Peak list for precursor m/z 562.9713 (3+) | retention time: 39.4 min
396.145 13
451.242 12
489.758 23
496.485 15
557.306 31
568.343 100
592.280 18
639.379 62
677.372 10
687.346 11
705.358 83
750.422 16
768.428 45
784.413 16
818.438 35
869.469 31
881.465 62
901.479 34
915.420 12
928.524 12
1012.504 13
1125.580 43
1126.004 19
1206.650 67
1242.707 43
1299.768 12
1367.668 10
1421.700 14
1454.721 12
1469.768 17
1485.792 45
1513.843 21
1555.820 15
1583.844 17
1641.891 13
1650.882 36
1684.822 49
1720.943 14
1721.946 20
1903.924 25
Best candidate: EEHPVLLTEAPLNPK, probability 99%
Mods: none
Formula: C76H123N19O24
Theoretical neutral mass: 1685.8988 Da
Error: -4.0 ppm
Share of listed intensity explained: 43%
Observed mass: 1685.892 Da
Peptide ends: one end was not made by the enzyme
Order not fixed by the main ion series: E1-H3, P4-V5, P11-K15
Assignments:
* 568.343 = y(5)
* 705.358 = b(6)
* 639.379 = y(6)
* 768.428 = y(7)
* 818.438 = b(7)
* 901.479 = b(8)-H2O
* 869.469 = y(8)
* 557.306 = precursor-NH3^3
* 592.280 = b(5)
* 750.422 = y(7)-H2O
* 396.145 = b(3)
* 451.242 = b(8)-H2O^2
* 687.346 = b(6)-H2O

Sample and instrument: The sample was obtained from Sus scrofa domesticus. The enzyme used for digestion was trypsin. The experiment used timsTOF HT as its mass spectrometer.